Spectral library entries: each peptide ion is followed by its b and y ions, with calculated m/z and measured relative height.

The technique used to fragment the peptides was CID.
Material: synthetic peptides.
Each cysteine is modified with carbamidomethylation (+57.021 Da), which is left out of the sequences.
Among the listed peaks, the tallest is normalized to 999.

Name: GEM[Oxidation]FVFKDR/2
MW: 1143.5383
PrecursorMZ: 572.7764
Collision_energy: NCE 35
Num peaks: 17
175.119 130 y1+
187.071 40 b2+
290.146 120 y2+
332.692 20 y5++
334.107 180 b3+
406.227 70 y6++
418.241 200 y3+
479.744 999 y7++
481.175 160 b4+
544.266 60 y8++
565.309 909 y4+
580.244 50 b5+
664.378 410 y5+
727.312 60 b6+
811.446 420 y6+
958.482 60 y7+
970.434 280 b8+

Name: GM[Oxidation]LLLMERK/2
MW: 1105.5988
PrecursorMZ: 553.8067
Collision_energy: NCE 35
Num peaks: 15
205.064 59 b2+
303.214 206 y2+
318.148 88 b3+
431.232 59 b4+
432.257 88 y3+
451.778 118 y7++
480.754 88 b8++
525.296 235 y8++
544.316 999 b5+
563.297 118 y4+
676.381 176 y5+
789.465 88 y6+
804.399 118 b7+
902.549 59 y7+
960.501 118 b8+

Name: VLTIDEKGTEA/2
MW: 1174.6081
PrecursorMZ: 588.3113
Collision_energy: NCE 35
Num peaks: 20
213.160 180 b2+
219.098 20 y2+
314.207 140 b3+
427.292 50 b4+
428.742 20 b8++
479.266 20 b9++
482.235 190 y9++
505.262 40 y5+
538.777 70 y10++
542.318 60 b5+
543.787 999 b10++
634.304 80 y6+
671.361 40 b6+
749.331 400 y7+
799.456 40 b7+
856.477 20 b8+
862.415 220 y8+
957.525 100 b9+
963.463 789 y9+
1076.547 20 y10+

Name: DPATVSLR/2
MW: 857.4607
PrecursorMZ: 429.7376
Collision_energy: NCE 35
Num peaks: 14
175.119 50 y1+
213.087 210 b2+
284.124 430 b3+
288.203 110 y2+
323.698 90 y6++
372.224 240 y7++
375.235 579 y3+
385.172 589 b4+
474.303 999 y4+
484.240 100 b5+
571.272 60 b6+
575.351 789 y5+
646.388 390 y6+
684.356 30 b7+

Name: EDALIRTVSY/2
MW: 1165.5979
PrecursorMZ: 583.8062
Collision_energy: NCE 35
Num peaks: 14
182.081 320 y1+
245.077 60 b2+
269.113 999 y2+
313.169 10 y5++
316.114 180 b3+
368.182 70 y3+
400.219 20 b7++
426.253 60 y7++
429.198 190 b4+
449.753 30 b8++
461.771 20 y8++
469.229 110 y4+
493.269 350 b9++
542.282 250 b5+

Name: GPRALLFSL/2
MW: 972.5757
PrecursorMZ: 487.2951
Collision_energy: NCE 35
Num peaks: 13
219.134 529 y2+
311.183 30 b3+
366.202 320 y3+
378.232 90 b7++
382.220 20 b4+
421.748 939 b8++
458.784 10 y8++
479.286 70 y4+
495.304 120 b5+
608.388 500 b6+
663.408 20 y6+
755.456 999 b7+
842.488 190 b8+